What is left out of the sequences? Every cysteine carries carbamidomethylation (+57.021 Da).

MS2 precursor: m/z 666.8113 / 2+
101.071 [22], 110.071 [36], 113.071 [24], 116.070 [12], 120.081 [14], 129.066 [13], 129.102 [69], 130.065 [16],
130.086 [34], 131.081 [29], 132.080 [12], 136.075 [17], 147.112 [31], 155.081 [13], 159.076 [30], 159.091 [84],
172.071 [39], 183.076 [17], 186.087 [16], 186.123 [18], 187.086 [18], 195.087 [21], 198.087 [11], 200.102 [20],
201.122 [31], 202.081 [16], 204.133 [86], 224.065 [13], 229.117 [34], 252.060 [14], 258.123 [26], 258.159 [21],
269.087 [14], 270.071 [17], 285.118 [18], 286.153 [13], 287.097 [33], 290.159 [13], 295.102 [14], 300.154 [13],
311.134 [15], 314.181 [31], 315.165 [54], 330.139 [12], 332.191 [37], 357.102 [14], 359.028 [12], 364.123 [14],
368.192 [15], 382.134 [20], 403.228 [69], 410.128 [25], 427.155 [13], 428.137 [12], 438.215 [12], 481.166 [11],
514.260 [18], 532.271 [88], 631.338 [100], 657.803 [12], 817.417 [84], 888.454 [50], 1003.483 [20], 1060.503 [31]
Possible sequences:
1) ASNGDAWVEAQGK - high
Chemical formula: C56H85N17O21
Monoisotopic mass: 1331.6106 Da
Mass error: -1.9 ppm
Backbone bonds with an ion: 11 of 12
Protein: Bm13662, isoform a (bma-hsp-6, A0A0H5S7C6)
Position in protein: 135-147
Organism: Brugia malayi
Neutral mass: 1331.608 Da
Residues the ladder does not order: A1-S2
Matched peaks:
101.071 [22] (immonium Q), 110.071 [36] (?), 113.071 [24] (?), 116.070 [12] (?), 120.081 [14] (?), 129.066 [13] (?), 129.102 [69] (y1-H2O+), 130.065 [16] (?),
130.086 [34] (y1-NH3+), 131.081 [29] (a2+), 132.080 [12] (?), 136.075 [17] (?), 147.112 [31] (y1+), 155.081 [13] (?), 159.076 [30] (b2+), 159.091 [84] (immonium W),
172.071 [39] (int. NG), 183.076 [17] (?), 186.087 [16] (int. QG), 186.123 [18] (y2-H2O+), 187.086 [18] (?), 195.087 [21] (?), 198.087 [11] (?), 200.102 [20] (int. AQ),
201.122 [31] (int. VE-CO), 202.081 [16] (int. SN), 204.133 [86] (y2+), 224.065 [13] (?), 229.117 [34] (int. VE), 252.060 [14] (?), 258.123 [26] (int. AW), 258.159 [21] (int. WV-CO),
269.087 [14] (?), 270.071 [17] (?), 285.118 [18] (?), 286.153 [13] (int. WV), 287.097 [33] (int. NGD), 290.159 [13] (?), 295.102 [14] (?), 300.154 [13] (int. VEA),
311.134 [15] (?), 314.181 [31] (y3-H2O+), 315.165 [54] (y3-NH3+), 330.139 [12] (b4+), 332.191 [37] (y3+), 357.102 [14] (?), 359.028 [12] (?), 364.123 [14] (?),
368.192 [15] (?), 382.134 [20] (?), 403.228 [69] (y4+), 410.128 [25] (?), 427.155 [13] (b5-H2O+), 428.137 [12] (b5-NH3+), 438.215 [12] (?), 481.166 [11] (?),
514.260 [18] (y5-H2O+), 532.271 [88] (y5+), 631.338 [100] (y6+), 657.803 [12] (prec-H2O++), 817.417 [84] (y7+), 888.454 [50] (y8+), 1003.483 [20] (y9+), 1060.503 [31] (y10+)

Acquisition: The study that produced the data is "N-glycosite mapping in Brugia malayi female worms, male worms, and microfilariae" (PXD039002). The sample analysed here came from Brugia malayi. Sample details: material: microfilariae; time: microfilariae; treatment: PNGase F deglycosylation in 18O water; extract: total tryptic peptides (no enrichment). The proteins were cleaved with trypsin. Data were collected with HCD fragmentation on Q Exactive.